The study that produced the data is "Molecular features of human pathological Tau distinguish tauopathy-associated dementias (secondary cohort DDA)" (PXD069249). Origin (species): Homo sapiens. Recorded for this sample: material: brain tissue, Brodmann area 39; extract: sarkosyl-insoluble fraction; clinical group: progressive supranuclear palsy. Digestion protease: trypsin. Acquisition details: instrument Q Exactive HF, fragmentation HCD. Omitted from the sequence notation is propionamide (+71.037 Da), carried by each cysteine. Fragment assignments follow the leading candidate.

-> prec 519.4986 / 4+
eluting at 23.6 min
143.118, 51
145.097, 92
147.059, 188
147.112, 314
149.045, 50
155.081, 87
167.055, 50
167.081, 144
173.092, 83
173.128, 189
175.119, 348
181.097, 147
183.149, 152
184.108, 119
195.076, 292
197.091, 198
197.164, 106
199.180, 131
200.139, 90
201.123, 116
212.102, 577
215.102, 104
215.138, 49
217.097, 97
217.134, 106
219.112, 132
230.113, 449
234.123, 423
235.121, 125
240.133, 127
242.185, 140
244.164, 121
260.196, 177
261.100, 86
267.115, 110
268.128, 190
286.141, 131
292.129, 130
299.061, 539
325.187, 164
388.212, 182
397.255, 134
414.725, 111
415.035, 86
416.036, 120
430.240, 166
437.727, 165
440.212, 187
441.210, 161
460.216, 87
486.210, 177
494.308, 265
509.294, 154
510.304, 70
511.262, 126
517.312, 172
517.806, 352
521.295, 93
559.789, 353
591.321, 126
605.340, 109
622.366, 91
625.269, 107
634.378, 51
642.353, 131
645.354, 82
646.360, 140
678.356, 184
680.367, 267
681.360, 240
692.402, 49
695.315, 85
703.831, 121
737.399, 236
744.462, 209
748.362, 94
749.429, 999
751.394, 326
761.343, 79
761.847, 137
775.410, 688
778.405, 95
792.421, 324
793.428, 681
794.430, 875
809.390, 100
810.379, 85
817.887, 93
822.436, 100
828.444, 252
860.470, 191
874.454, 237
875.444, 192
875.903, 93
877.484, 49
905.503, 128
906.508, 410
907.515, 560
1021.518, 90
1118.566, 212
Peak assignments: b2-H2O = 212.10; b2 = 230.11; y9 2+ = 559.79; y1 = 147.11; y4 = 494.31; y7 = 874.45; y6 = 737.40; y9 = 1118.57; PNLD internal = 440.21; y2 = 260.20; y7 2+ = 437.73; PNL internal = 325.19; b4 = 441.21; y2-H2O = 242.19; y12 2+ isotope = 761.85; y3 = 397.26; y8 2+ = 511.26; y11 2+ = 703.83; y5-NH3 = 605.34; PFHDQ internal = 625.27; y13 2+ = 817.89; y5 = 622.37; y8 = 1021.52; y11-NH3 2+ = 695.32; y12 2+ = 761.34
First choice: TQPNLDNCPFHDQPHLK
Est. probability: 99%
Share of listed intensity explained: 25%; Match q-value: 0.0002; From protein: Cystatin-C (CST3, P01034); Residues: 102-118; Taxon: Homo sapiens; Stretches of unproven order: T1-Q2, P3-N4, N7-C8